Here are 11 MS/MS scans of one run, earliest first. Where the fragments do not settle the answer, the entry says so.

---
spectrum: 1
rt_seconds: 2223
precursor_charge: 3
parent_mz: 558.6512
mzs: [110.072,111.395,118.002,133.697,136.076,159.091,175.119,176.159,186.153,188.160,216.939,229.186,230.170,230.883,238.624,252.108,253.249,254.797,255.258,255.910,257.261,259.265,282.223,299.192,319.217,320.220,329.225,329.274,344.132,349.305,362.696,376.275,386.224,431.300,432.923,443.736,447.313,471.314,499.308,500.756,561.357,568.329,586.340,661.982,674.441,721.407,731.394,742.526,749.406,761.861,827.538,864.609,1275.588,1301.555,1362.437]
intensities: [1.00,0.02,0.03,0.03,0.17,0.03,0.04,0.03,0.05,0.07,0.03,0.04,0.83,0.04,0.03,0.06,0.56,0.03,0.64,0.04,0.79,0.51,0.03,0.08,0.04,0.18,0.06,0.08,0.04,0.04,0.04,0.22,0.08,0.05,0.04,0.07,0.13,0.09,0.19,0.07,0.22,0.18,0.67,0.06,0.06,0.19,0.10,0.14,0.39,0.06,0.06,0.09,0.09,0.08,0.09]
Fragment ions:
  110.072 H immonium
  136.076 Y immonium
  230.170 tag ion
  252.108 internal-HN
  299.192 b1
  376.275 y1
  386.224 b2
  443.736 b6(2+)
  447.313 y2
  471.314 a3
  499.308 b3
  500.756 b7(2+)
  561.357 y3
  568.329 b4-H2O
  586.340 b4
  674.441 y4
  721.407 a5
  731.394 b5-H2O
  749.406 b5
Candidates, best first:
  (+229.16)-S(-18.01)SISYHNINAK(+229.16) (75%)
  (+229.16)-SS(-18.01)ISYHNINAK(+229.16) (10%)
The doubt is over which residue is modified.
Protein's organism: Pisum sativum

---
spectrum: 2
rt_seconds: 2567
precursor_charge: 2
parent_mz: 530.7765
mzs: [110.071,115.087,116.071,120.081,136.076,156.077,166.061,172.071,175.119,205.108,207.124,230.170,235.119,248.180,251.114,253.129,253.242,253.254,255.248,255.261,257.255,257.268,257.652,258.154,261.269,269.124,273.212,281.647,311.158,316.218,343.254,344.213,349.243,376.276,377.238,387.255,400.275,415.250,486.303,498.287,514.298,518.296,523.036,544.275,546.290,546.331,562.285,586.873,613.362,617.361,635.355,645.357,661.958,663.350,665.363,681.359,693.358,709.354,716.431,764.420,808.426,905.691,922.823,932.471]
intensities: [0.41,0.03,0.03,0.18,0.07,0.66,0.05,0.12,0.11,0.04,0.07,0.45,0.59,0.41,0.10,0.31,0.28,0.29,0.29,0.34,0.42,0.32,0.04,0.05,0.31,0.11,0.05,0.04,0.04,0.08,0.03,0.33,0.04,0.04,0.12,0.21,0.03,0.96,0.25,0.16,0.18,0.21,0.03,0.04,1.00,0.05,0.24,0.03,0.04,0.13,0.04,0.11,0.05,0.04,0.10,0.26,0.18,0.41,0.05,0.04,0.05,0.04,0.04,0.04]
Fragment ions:
  110.071 H immonium
  120.081 F immonium
  156.077 y1
  230.170 tag ion
  235.119 y2-H2O
  253.129 y2
  316.218 a1
  344.213 b1
  387.255 a2
  415.250 b2
  498.287 b3-CH4SO
  544.275 b3-H2O
  562.285 b3
  645.357 b4-CH4SO
  681.359 a4
  709.354 b4
  808.426 b5
Candidates, best first:
  (+229.16)-NAM(+15.99)FVPH (99%)

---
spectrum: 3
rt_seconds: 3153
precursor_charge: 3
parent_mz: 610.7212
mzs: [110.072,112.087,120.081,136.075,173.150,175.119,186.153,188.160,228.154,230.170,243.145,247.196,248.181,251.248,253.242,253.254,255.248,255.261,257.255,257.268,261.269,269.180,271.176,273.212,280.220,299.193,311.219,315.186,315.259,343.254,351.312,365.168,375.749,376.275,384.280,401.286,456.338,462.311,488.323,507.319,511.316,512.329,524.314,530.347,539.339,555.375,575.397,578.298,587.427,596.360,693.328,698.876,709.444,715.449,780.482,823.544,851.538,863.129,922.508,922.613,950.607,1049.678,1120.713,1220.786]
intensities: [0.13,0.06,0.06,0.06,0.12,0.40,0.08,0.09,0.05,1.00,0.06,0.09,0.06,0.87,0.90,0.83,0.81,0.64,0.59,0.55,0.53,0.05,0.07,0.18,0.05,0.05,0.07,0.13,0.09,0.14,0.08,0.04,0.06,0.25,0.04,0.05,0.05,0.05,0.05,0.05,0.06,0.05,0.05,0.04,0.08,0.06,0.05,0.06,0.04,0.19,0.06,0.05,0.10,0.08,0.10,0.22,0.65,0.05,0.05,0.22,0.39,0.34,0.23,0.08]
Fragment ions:
  136.075 Y immonium
  230.170 tag ion
  375.749 b2(2+)
  376.275 y1
  539.339 y2
  587.427 b1
  596.360 y3
  709.444 y4
  780.482 y5
  823.544 a3
  851.538 b3
  922.613 a4
  950.607 b4
  1049.678 b5
  1120.713 b6
Candidates, best first:
  (+229.16)-K(+229.16)YTVVALGYK(+229.16) with an M+1 precursor (99%)
Protein's organism: Pisum sativum

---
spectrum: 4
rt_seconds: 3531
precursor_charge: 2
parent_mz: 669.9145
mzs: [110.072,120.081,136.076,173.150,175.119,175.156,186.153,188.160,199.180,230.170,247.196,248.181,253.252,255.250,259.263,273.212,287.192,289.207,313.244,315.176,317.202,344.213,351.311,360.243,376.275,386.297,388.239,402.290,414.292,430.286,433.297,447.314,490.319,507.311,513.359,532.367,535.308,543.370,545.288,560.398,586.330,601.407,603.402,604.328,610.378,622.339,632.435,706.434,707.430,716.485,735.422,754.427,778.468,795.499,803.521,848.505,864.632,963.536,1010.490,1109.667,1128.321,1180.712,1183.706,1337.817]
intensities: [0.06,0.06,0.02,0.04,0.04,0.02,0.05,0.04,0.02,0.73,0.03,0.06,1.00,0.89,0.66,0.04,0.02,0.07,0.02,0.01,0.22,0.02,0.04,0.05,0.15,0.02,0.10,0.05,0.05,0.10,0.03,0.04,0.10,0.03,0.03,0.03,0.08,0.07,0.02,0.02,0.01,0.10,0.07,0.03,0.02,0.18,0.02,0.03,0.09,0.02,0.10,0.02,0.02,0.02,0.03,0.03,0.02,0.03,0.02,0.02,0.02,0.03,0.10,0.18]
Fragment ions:
  120.081 F immonium
  230.170 tag ion
  289.207 a1
  317.202 b1
  360.243 a2
  376.275 y1
  388.239 b2
  490.319 y2
  507.311 a3
  535.308 b3
  603.402 y3
  604.328 b4-H2O
  622.339 b4
  707.430 a5
  716.485 y4
  735.422 b5
  803.521 y5
  848.505 b6
  1337.817 parent
Candidates, best first:
  (+229.16)-SAFSLLNK(+229.16) with an M+1 precursor (99%)

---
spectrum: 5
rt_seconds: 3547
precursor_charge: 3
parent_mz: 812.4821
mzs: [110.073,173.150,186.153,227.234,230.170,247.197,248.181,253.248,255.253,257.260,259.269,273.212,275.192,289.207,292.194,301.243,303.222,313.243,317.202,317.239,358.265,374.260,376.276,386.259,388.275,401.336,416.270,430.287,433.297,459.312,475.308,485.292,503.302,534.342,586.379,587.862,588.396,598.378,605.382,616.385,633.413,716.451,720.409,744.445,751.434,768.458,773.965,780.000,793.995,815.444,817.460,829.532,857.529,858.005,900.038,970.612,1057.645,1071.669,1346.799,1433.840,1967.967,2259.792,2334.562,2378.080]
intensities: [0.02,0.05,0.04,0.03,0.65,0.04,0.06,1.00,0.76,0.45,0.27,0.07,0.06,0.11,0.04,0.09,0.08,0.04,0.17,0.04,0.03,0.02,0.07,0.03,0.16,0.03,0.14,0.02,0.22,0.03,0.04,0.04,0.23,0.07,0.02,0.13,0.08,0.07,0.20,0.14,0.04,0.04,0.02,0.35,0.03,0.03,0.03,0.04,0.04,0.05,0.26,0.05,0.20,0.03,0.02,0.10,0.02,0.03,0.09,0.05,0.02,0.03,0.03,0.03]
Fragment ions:
  110.073 H immonium
  230.170 tag ion
  289.207 a1
  317.202 b1
  358.265 y1-H2O
  376.276 y1
  416.270 y2-NH3
  433.297 y2
  534.342 y3
  605.382 y4
  720.409 y5
  858.005 b13(2+)
Candidates, best first:
  (+229.16)-SSLISLHDHRLLLDATGK(+229.16) with an M+1 precursor (80%)

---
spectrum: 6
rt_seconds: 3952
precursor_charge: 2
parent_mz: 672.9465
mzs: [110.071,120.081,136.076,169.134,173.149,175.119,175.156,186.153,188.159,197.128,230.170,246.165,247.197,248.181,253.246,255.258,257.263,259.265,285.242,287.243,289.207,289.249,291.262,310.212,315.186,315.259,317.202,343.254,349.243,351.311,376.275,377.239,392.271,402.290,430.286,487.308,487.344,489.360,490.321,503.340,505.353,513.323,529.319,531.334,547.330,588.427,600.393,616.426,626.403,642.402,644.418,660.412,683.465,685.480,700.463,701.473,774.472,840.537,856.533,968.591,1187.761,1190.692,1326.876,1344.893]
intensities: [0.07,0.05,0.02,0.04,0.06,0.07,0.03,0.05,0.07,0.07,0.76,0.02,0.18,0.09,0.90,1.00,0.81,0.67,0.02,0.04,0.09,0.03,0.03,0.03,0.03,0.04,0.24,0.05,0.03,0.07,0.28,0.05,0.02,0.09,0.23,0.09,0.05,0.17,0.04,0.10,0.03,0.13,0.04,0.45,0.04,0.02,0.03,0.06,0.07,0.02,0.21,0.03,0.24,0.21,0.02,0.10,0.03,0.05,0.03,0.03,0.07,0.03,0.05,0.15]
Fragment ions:
  230.170 tag ion
  289.207 a1
  317.202 b1
  376.275 y1
  489.360 y2
  503.340 a3
  513.323 b3-H2O
  531.334 b3
  588.427 y3
  616.426 a4
  626.403 b4-H2O
  644.418 b4
  683.465 y4-H2O
  701.473 y4
  856.533 b6
  1344.893 parent
Candidates, best first:
  (+229.16)-STILP(+15.99)VLK(+229.16) (60%)
  (+229.16)-SITLP(+15.99)VLK(+229.16) (15%)
The peaks leave doubt about the order of one residue pair.

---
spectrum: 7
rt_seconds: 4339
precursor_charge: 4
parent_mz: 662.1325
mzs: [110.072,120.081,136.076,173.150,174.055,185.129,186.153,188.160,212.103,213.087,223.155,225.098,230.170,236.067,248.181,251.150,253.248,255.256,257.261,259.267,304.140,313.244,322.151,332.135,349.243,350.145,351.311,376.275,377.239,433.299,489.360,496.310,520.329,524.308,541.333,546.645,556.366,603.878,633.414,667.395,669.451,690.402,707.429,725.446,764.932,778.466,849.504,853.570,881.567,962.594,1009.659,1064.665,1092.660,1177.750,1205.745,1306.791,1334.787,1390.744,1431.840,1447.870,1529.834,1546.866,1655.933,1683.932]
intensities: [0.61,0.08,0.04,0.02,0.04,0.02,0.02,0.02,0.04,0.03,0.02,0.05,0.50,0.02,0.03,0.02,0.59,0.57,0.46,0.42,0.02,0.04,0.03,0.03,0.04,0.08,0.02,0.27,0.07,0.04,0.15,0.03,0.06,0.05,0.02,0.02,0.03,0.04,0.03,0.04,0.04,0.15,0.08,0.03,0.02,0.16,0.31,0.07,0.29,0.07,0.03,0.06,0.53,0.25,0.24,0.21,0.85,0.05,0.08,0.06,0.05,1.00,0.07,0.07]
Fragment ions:
  110.072 H immonium
  120.081 F immonium
  185.129 internal-LA
  212.103 internal-PN
  213.087 internal-PD
  223.155 internal-HL-CO
  230.170 tag ion
  251.150 internal-HL
  349.243 a1
  350.145 internal-PDH
  376.275 y1
  377.239 b1
  489.360 y2
  496.310 a2
  524.308 b2
  690.402 y3-NH3
  707.429 y3
  764.932 b9-H2O(2+)
  778.466 y4
  849.504 y5
  853.570 a3
  881.567 b3
  962.594 y6
  1064.665 a5
  1092.660 b5
  1177.750 a6
  1205.745 b6
  1306.791 a7
  1334.787 b7
  1431.840 b8
  1529.834 b9-NH3
  1546.866 b9
  1655.933 a10
  1683.932 b10
Candidates, best first:
  (+229.16)-FFK(+229.16)PNLEPDHLAAW(+31.99)LK(+229.16) (90%)

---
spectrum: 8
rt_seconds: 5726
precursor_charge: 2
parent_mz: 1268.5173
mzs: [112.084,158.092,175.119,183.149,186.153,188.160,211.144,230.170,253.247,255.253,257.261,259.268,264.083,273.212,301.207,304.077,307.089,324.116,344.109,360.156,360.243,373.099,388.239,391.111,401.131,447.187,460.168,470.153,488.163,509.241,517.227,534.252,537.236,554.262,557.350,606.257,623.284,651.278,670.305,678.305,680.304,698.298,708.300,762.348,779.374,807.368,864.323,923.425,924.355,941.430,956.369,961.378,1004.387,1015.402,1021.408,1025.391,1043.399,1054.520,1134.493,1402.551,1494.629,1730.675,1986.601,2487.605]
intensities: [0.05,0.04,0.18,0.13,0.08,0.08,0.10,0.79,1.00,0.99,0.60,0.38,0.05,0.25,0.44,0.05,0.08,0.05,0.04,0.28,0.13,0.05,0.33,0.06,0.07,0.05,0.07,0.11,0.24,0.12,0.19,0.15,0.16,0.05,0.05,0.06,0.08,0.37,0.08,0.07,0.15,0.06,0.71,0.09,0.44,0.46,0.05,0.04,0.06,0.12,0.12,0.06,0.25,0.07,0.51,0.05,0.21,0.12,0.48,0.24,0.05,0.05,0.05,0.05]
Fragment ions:
  158.092 y1-NH3
  175.119 y1
  183.149 internal-IP-CO
  211.144 internal-IP
  230.170 tag ion
  273.212 a1
  301.207 b1
  304.077 internal-PC[+45.9877]G
  307.089 y2-NH3
  324.116 y2
  344.109 internal-PPC[+45.9877]
  360.156 internal-PFD
  360.243 a2
  388.239 b2
  391.111 internal-PC[+45.9877]GS
  401.131 internal-PPC[+45.9877]G
  447.187 internal-SPFD
  488.163 internal-PPC[+45.9877]GS
  509.241 a3
  517.227 y4-NH3
  534.252 y4
  537.236 b3
  623.284 a4
  651.278 b4
  678.305 y6
  680.304 a5
  708.300 b5
  779.374 a6
  807.368 b6
  924.355 y8
  956.369 b7
  1004.387 y9-NH3
  1015.402 a8
  1021.408 y9
  1025.391 b8-H2O
  1043.399 b8
  1134.493 y10
  1402.551 b11
Candidates, best first:
  [+229.1629]-ASC[+45.9877]NGVC[+45.9877]SPFDIPPC[+45.9877]GSPLC[+45.9877]R (90%)
Protein's organism: Pisum sativum

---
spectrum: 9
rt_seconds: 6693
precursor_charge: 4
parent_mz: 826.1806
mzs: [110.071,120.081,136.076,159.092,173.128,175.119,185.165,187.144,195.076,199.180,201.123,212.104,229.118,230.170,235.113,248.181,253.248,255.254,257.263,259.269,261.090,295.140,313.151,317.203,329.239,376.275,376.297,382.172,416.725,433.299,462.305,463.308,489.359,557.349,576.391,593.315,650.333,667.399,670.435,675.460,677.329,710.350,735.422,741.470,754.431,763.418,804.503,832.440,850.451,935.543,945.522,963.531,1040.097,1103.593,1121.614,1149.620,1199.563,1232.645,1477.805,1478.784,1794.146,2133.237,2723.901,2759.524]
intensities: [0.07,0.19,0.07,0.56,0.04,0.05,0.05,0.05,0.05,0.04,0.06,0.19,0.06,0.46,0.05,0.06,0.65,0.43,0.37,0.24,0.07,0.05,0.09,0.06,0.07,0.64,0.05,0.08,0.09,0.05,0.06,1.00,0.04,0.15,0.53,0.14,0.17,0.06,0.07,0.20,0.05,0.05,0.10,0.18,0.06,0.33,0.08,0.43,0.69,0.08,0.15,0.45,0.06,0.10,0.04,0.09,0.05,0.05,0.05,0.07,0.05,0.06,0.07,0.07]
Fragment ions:
  120.081 F immonium
  159.092 W immonium
  173.128 internal-LS-CO
  201.123 internal-LS
  212.104 internal-NP
  229.118 internal-LD
  230.170 tag ion
  261.090 internal-ME
  295.140 internal-PNT-H2O
  313.151 internal-PNT
  317.203 b1
  376.275 y1
  463.308 y2
  576.391 y3
  593.315 b3
  650.333 b4
  675.460 y4
  735.422 a5
  763.418 b5
  804.503 y5
  832.440 b6-H2O
  850.451 b6
  935.543 y6
  945.522 b7-H2O
  963.531 b7
  1121.614 a8
  1149.620 b8
  1199.563 y8
  1232.645 b9-H2O
Candidates, best first:
  [+229.1629]-SFEGLSLWTLNPNTSLLDC[+45.9877]MEVLSK[+229.1629] (90%)
Protein's organism: Pisum sativum

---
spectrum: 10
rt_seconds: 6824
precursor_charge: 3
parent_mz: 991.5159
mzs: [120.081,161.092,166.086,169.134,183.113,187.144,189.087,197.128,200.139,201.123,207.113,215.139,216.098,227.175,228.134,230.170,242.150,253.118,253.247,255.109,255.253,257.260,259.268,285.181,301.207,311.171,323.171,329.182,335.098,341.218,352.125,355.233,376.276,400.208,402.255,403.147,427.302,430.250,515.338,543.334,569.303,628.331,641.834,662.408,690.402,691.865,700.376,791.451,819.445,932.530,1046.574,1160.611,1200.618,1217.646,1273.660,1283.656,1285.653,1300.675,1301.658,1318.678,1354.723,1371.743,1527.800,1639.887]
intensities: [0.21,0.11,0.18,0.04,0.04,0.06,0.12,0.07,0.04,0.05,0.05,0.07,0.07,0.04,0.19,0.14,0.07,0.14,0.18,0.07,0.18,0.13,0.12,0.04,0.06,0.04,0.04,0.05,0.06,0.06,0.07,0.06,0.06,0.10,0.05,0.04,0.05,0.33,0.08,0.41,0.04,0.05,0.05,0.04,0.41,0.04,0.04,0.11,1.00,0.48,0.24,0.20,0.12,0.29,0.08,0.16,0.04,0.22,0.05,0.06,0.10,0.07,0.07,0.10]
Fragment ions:
  120.081 F immonium
  161.092 internal-TS-CO
  166.086 y1
  183.113 internal-TV-H2O
  187.144 internal-TI-CO
  189.087 internal-TS
  197.128 internal-TI-H2O
  200.139 internal-LN-CO
  201.123 internal-TV
  215.139 internal-TI
  216.098 internal-TN
  227.175 internal-LL
  228.134 internal-LN
  230.170 tag ion
  242.150 internal-QL
  253.118 y2
  301.207 b1
  311.171 internal-TVQ-H2O
  329.182 internal-TVQ
  341.218 internal-VQL
  355.233 internal-QLL
  402.255 a2
  430.250 b2
  515.338 a3
  543.334 b3
  662.408 a4
  690.402 b4
  791.451 a5
  819.445 b5
  932.530 b6
  1046.574 b7
  1160.611 b8
  1200.618 b9-NH3
  1217.646 b9
  1300.675 b10-H2O
  1301.658 b10-NH3
  1318.678 b10
  1527.800 b12-H2O
Candidates, best first:
  [+229.1629]-AEIFELNNGTVQLLVTNLGC[+45.9877]TITSF (90%)
Protein's organism: Pisum sativum

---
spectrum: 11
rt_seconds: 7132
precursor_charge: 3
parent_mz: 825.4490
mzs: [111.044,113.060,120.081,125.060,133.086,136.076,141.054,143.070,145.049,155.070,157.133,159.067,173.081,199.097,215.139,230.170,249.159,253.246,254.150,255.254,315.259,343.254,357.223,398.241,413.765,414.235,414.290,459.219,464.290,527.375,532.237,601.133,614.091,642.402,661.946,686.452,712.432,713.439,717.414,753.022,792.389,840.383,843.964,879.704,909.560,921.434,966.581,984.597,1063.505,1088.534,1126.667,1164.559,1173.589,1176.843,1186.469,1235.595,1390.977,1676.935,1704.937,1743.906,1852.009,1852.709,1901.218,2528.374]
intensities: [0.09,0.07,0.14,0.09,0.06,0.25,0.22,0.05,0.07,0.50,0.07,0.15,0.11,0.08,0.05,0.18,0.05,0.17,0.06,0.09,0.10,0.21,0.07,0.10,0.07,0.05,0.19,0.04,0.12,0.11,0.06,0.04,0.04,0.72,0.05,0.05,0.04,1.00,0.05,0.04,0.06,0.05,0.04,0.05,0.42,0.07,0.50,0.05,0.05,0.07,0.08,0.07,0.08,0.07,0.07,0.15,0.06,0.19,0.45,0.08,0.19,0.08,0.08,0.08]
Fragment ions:
  120.081 F immonium
  136.076 Y immonium
  215.139 y2-H2O
  230.170 tag ion
  315.259 a1
  343.254 b1
  414.290 b2
  527.375 b3
  642.402 b4
  713.439 b5
  909.560 b7-H2O
  921.434 y7
  966.581 b8-H2O
  984.597 b8
  1063.505 y9
  1126.667 b10
  1164.559 y10
  1235.595 y11
  1676.935 a16
  1704.937 b16
  1743.906 y17-H2O
  1852.009 b17
Candidates, best first:
  (+229.16)-IAIDAITGAAIATAAEFINYLT plus a sodium ion in place of a proton (+21.982 Da), site not determined (90%)
Protein's organism: Pisum sativum

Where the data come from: The sample originates from Lathyrus oleraceus subsp. oleraceus. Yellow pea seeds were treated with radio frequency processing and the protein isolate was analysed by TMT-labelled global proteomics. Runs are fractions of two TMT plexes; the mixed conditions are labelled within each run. Conditions of this sample: material: seed protein isolate. Protease for the digest: trypsin. Source instrument: Q Exactive.